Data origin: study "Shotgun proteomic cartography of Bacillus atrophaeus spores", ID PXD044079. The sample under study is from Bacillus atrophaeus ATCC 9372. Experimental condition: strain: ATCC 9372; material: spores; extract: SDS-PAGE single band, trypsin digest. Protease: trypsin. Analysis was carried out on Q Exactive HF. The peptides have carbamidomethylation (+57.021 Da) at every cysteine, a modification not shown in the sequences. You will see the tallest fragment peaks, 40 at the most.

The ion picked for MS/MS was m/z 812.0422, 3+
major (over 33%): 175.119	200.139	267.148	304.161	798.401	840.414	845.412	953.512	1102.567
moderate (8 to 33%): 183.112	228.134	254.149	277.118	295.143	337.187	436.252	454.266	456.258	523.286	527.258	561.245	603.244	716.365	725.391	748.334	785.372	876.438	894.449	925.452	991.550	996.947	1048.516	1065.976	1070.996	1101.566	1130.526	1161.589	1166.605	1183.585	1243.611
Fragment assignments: 175.119 = y1 | 304.161 = y2 | 1101.566 = y9 | 295.143 = b2 | 1065.976 = b17++ | 840.414 = y7-NH3 | 267.148 = a2
Top hit: FFEEICLLDQPFVKNPDER and a potassium ion in place of a proton (+37.956 Da), position not fixed by the fragments
Assignment confidence: speculative
Not ruled out: none close
Measured neutral mass: 2433.105 Da